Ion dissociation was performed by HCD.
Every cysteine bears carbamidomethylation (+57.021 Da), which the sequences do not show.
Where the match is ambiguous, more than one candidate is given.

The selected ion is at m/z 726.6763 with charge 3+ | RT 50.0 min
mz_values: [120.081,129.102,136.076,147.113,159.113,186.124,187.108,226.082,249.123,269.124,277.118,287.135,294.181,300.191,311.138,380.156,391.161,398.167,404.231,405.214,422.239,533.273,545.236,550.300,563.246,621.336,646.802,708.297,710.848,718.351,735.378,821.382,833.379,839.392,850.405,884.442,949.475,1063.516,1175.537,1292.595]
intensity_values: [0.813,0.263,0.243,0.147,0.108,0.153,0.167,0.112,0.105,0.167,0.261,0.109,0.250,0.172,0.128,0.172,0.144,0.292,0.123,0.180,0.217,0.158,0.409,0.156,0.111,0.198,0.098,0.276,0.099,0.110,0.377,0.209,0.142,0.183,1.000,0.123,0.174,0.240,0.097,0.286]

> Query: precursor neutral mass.
First m/z − 1.00728, then × 3: 2177.007 Da.

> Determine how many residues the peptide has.
18 amino acid residues.

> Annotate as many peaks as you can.
| m/z | ion |
|---|---|
| 120.08 | imm. F |
| 129.10 | y1-H2O |
| 136.08 | imm. Y |
| 147.11 | y1 |
| 249.12 | int(FE-CO) |
| 269.12 | int(GTQ-H2O) |
| 277.12 | int(FE) |
| 287.14 | int(GTQ) |
| 294.18 | y2 |
| 311.14 | int(FY) |
| 391.16 | int(FEN) |
| 398.17 | b4-H2O |
| 404.23 | y3-H2O |
| 405.21 | y3-NH3 |
| 422.24 | y3 |
| 533.27 | y4-NH3 |
| 545.24 | b5-H2O |
| 550.30 | y4 |
| 563.25 | b5 |
| 621.34 | y5 |
| 708.30 | b6-H2O |
| 718.35 | y6-NH3 |
| 735.38 | y6 |
| 821.38 | b7-H2O |
| 833.38 | y7-NH3 |
| 839.39 | b7 |
| 850.41 | y7 |
| 949.48 | y8 |
| 1063.52 | y9 |
| 1175.54 | y10-NH3 |

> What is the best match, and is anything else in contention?
EGTQFYLFENVDNAQQFK
Chance of being right: 99%
Next best: none

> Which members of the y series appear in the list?
y1, y2, y3, y4, y5, y6, y7, y8 and y9.